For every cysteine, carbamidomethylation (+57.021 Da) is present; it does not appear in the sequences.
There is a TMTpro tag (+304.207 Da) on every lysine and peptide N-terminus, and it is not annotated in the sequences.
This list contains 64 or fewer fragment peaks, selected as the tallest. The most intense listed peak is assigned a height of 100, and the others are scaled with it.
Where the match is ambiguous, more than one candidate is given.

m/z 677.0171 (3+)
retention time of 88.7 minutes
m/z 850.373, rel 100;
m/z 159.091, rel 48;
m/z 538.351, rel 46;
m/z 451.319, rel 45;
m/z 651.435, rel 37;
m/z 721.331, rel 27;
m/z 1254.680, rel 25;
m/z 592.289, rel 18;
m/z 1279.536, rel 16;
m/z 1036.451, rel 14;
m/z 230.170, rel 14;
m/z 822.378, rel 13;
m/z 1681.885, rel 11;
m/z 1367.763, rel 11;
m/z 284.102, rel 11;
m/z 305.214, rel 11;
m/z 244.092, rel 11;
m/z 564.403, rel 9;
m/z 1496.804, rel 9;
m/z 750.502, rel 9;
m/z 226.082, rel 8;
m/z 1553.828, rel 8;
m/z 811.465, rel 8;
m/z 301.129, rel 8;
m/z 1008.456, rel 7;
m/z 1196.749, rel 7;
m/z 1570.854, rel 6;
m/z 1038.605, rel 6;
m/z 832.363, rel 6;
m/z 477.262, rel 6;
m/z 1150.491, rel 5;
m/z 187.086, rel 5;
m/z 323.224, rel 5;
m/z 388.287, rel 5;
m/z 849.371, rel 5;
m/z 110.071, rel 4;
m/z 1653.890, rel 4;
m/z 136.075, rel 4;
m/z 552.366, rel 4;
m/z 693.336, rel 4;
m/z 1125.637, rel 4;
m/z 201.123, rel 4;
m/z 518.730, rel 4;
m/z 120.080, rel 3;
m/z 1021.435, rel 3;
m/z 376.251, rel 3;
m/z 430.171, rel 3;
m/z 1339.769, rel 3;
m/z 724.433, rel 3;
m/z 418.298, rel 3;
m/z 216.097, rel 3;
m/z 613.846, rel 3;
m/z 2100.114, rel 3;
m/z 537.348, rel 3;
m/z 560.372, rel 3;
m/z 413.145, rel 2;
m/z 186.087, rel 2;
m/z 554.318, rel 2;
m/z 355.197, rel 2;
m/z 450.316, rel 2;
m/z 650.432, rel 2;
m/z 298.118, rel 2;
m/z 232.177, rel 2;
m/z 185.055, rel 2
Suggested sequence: GDDEEWNEVLSK [confident, 99%]
Molecular formula: C76[13C]14H139N17[15N]4O31
Theoretical neutral mass: 2028.0297 Da
Precursor error: -0.1 ppm
Intensity explained: 67%
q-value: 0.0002
Protein: RNA cytidine acetyltransferase (Nat10, Q8K224)
Observed mass: 2028.029 Da
Peak identities: 159.091 is immonium W, 201.123 is int LS, 216.097 is int NE-CO, 226.082 is int NE-H2O, 244.092 is int NE, 301.129 is int WN, 305.214 is intact tag, 430.171 is int EWN, 451.319 is y1, 477.262 is b2, 538.351 is y2, 592.289 is b3, 651.435 is y3, 693.336 is a4, 721.331 is b4, 750.502 is y4, 822.378 is a5, 832.363 is b5-H2O, 850.373 is b5, 1008.456 is a6, 1036.451 is b6, 1150.491 is b7, 1279.536 is b8

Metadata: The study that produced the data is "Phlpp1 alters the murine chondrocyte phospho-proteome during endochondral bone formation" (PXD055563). Sample source (organism): Mus musculus. Sample conditions: material: chondrocytes; extract: total protein (unenriched); fraction: 03. Proteolysis: trypsin. Acquisition was done on Orbitrap Fusion Lumos.